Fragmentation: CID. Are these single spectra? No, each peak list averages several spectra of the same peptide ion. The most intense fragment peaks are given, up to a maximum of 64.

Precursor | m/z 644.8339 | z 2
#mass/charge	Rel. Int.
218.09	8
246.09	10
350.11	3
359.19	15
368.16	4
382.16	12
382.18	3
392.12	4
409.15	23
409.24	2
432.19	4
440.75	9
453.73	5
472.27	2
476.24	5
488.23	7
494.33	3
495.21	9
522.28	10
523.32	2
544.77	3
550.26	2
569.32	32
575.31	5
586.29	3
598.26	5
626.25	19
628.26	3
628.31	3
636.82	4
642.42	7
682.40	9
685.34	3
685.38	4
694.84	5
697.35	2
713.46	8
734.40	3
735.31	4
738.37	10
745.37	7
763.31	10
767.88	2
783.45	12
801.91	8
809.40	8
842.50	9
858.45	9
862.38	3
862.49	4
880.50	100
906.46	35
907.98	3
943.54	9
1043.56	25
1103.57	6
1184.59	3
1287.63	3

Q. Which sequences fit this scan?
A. NMYPTLPLPDK (confident)

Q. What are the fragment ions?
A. 359.19 -> y3 | 472.27 -> y4 | 569.32 -> y5 | 682.40 -> y6 | 783.45 -> y7 | 880.50 -> y8 | 440.75 -> y8²⁺ | 1043.56 -> y9 | 522.28 -> y9²⁺ | 246.09 -> b2 | 409.15 -> b3 | 862.49 -> y8-H2O | 392.12 -> b3-NH3 | 218.09 -> a2 | 409.24 -> internal PTLP

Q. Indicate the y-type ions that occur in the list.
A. y3, y4, y5, y6, y7, y8 and y9.